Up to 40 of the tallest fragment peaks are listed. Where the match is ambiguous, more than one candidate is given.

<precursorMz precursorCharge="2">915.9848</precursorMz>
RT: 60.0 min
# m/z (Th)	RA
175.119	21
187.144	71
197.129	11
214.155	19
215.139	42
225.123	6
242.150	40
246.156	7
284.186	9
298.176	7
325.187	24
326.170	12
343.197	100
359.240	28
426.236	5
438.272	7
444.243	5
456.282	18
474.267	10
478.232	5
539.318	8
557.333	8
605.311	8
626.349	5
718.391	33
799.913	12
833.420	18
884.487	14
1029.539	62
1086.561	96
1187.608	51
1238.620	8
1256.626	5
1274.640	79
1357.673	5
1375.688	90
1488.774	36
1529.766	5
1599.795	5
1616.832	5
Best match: TIQLTSTGPVDLMDLAR (prob. 99%)
Modifications: none
Elemental formula: C78H135N21O27S
Bonds covered: 14 of 16
Protein's organism: Myxococcus xanthus
Order taken from the database: T1-I2, P9-V10
Annotated peaks: 175.119 -> y1 +R; 246.156 -> y2 +A; 359.240 -> y3 +L; 474.267 -> y4 +D; 605.311 -> y5 +M; 718.391 -> y6 +L; 833.420 -> y7 +D; 1029.539 -> y9 +PV; 1086.561 -> y10 +G; 1187.608 -> y11 +T; 1274.640 -> y12 +S; 1375.688 -> y13 +T; 1488.774 -> y14 +L; 1616.832 -> y15 +Q; 215.139 -> b2 +TI; 343.197 -> b3 +Q; 456.282 -> b4 +L; 557.333 -> b5 +T; 1256.626 -> y12-H2O; 1357.673 -> y13-H2O; 1599.795 -> y15-NH3; 799.913 -> y15-H2O++; 197.129 -> b2-H2O; 325.187 -> b3-H2O; 326.170 -> b3-NH3; 438.272 -> b4-H2O; 539.318 -> b5-H2O; 626.349 -> b6-H2O; 187.144 -> a2; 214.155 -> internal-IQ-CO; 242.150 -> internal-IQ

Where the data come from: Species of origin: Myxococcus xanthus DK 1622. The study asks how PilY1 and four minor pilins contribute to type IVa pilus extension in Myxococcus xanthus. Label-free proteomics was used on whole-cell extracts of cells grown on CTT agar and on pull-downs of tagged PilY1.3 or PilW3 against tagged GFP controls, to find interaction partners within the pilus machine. Sample details: strain: DK1622 derivative. Proteins were subjected to digestion with trypsin. Instrument | Q Exactive.